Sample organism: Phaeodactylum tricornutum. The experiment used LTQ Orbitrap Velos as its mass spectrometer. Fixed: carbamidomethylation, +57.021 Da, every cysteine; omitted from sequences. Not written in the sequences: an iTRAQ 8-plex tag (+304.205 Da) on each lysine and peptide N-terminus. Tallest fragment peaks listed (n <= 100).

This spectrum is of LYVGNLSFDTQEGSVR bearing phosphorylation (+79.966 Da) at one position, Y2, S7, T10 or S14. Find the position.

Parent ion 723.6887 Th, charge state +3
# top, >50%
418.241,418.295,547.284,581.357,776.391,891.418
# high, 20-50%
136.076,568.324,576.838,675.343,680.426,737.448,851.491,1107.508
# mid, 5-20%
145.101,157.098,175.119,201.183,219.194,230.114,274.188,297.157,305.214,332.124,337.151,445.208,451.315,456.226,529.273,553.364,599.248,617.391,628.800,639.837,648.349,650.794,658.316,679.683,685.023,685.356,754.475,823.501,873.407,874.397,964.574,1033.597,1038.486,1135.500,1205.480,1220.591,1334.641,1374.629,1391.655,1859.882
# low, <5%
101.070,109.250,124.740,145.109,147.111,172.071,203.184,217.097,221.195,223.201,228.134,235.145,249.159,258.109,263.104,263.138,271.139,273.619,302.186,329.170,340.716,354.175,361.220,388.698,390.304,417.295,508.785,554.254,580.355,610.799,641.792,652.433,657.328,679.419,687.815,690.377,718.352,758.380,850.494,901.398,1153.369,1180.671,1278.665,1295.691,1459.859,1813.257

A modification at S7 accounts for y7 at 776.391, y8 at 891.418 and y9 at 1038.486, whereas one at T10 does not. The site that agrees with b2 at 581.357, b3 at 680.426 and b5 at 851.491 is S7 and not Y2. The modification must be on S7, not on S14, to fit y4 at 418.241, y7 at 776.391 and y8 at 891.418. Localized to S7: LYVGNLS(+79.97)FDTQEGSVR.

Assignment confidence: near certain, 99%
Peak assignments: 581.357 -> b2, 891.418 -> y8, 418.295 -> b1, 776.391 -> y7, 418.241 -> y4, 547.284 -> y5, 680.426 -> b3, 851.491 -> b5, 675.343 -> y6, 737.448 -> b4, 1107.508 -> y10-H3PO4, 136.076 -> immonium Y, 175.119 -> y1, 1220.591 -> y11-H3PO4, 1038.486 -> y9, 1391.655 -> y13-H3PO4, 1033.597 -> b7-H3PO4, 873.407 -> y8-H2O, 658.316 -> y6-NH3, 553.364 -> a2, 823.501 -> a5, 305.214 -> intact tag, 274.188 -> y2, 529.273 -> y5-H2O, 1334.641 -> y12-H3PO4, 230.114 -> internal-TQ, 874.397 -> y8-NH3, 1205.480 -> y10, 157.098 -> internal-VG, 964.574 -> b6, 172.071 -> internal-GN, 652.433 -> a3, 1295.691 -> b9-H3PO4, 271.139 -> internal-VGN, 758.380 -> y7-H2O, 610.799 -> y11-H3PO4++, 329.170 -> y6-H2O++, 554.254 -> y10-H3PO4++, 390.304 -> a1, 657.328 -> y6-H2O, 1180.671 -> b8-H3PO4, 361.220 -> y3, 235.145 -> internal-YV-CO, 258.109 -> internal-QE, 263.138 -> internal-YV, 228.134 -> internal-NL, 263.104 -> internal-FD, 101.070 -> immonium Q, 388.698 -> y7++